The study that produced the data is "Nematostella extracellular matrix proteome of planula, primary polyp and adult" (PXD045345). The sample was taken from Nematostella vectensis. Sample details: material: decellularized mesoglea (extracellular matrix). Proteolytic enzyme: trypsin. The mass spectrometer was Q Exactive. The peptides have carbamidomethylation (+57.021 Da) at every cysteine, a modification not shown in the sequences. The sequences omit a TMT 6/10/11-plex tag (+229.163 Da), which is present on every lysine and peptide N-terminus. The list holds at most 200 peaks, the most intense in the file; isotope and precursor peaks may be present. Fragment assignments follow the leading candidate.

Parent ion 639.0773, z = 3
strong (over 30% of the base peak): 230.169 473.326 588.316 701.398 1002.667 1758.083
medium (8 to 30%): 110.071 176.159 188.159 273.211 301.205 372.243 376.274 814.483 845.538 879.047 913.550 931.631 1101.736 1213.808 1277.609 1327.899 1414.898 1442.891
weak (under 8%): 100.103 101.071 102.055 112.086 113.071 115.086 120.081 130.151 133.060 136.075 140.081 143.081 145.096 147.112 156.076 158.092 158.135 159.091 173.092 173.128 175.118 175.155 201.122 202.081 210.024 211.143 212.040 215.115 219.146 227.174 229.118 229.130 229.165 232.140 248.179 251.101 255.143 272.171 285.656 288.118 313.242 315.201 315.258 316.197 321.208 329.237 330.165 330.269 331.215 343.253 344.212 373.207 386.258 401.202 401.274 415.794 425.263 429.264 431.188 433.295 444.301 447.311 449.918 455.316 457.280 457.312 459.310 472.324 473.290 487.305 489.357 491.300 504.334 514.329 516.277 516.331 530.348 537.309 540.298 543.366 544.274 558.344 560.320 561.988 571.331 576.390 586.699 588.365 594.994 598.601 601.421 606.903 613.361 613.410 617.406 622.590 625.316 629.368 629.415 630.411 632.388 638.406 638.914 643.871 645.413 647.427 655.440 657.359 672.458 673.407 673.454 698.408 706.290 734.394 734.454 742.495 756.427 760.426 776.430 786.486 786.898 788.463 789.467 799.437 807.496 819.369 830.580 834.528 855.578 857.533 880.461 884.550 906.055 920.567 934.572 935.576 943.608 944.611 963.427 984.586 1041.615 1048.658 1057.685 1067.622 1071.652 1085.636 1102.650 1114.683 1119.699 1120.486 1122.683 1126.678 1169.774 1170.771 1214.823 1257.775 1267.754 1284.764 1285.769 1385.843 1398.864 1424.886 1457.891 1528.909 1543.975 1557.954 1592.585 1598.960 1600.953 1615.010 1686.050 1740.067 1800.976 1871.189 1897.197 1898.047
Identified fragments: 376.27 = y1, 473.33 = y2, 830.58 = y3, 415.79 = y3(2+), 931.63 = y4, 1002.67 = y5, 1101.74 = y6, 1327.90 = y8, 1543.98 = y10, 1615.01 = y11, 301.21 = b1, 372.24 = b2, 473.29 = b3, 588.32 = b4, 701.40 = b5, 814.48 = b6, 913.55 = b7, 984.59 = b8, 1085.64 = b9, 1442.89 = b10, 455.32 = y2-H2O, 457.31 = y4-H2O(2+), 1067.62 = b9-H2O, 1424.89 = b10-H2O, 273.21 = a1, 560.32 = a4, 673.41 = a5, 786.49 = a6, 1414.90 = a10, 145.10 = internal-AT-CO, 173.09 = internal-AT, 201.12 = internal-DI-CO, 227.17 = internal-II, 229.12 = internal-DI, 288.12 = internal-ATD, 330.17 = internal-TDI, 401.20 = internal-ATDI, 459.31 = internal-TK, 530.35 = internal-ATK, 629.42 = internal-VATK, 230.17 = cleaved tag
ID: AATDIIVATKPK
Reliability: very strong
Competing matches: n/a
Chemical formula: C79[13C]12H158N17[15N]3O23 | Calculated monoisotopic mass: 1914.2122 Da | Share of listed intensity explained: 53% | Bonds covered: 11 of 11 | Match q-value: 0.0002 | From protein: Uncharacterized protein (NEMVEDRAFT_v1g213259, A7SJL2) | Position in protein: 413-424 | Precursor neutral mass: 1914.210 Da